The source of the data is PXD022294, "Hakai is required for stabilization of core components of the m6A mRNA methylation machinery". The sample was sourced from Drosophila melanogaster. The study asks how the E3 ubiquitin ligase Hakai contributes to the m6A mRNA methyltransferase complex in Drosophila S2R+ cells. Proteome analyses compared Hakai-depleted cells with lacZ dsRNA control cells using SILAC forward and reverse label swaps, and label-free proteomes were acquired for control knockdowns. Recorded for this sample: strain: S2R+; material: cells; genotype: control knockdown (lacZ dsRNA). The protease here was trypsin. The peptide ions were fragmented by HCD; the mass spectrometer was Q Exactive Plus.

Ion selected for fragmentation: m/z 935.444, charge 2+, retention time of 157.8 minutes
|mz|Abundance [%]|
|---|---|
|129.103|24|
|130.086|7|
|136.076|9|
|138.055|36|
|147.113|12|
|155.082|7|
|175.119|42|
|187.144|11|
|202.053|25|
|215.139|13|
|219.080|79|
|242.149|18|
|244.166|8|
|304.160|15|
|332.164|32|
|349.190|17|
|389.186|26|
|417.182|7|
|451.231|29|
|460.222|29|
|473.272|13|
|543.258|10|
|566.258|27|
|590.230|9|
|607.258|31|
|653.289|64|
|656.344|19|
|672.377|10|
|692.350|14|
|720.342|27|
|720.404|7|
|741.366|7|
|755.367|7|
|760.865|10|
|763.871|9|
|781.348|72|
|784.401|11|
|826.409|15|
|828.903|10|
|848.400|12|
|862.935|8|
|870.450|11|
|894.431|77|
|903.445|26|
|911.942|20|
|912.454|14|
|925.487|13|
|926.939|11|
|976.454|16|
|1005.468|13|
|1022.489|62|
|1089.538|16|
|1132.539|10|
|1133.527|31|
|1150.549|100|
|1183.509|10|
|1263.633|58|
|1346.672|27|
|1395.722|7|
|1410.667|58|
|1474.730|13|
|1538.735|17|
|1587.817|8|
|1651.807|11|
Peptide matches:
1. AM[+15.9949]LQM[+15.9949]IQQLQSDFER (99%)
Mods: oxidation on M2 and oxidation on M5; Calculated mass: 1868.8761 Da; From protein: Dynamin (shi, P27619); Neutral mass: 1868.873 Da; Residues whose order the peaks leave open: A1-M2
Peak labels:
155.08,b2-CH4SO
175.12,y1
219.08,b2
242.15,internal-LQ
304.16,y2
332.16,b3
389.19,internal-M[+15.9949]LQ
451.23,y3
460.22,b4
543.26,b5-CH4SO
566.26,y4
590.23,b5-NH3
607.26,b5
653.29,y5
656.34,b6-CH4SO
692.35,a6
720.34,b6
760.87,y12-H2O++
781.35,y6
784.40,b7-CH4SO
826.41,y13++
848.40,b7
894.43,y7
903.45,parent-CH4SO++
912.45,b8-CH4SO
926.94,parent-NH3++
976.45,b8
1005.47,y8-NH3
1022.49,y8
1089.54,b9
1132.54,y9-H2O
1133.53,y9-NH3
1150.55,y9
1263.63,y10
1346.67,y11-CH4SO
1410.67,y11
1474.73,y12-CH4SO
1538.74,y12
1587.82,y13-CH4SO
1651.81,y13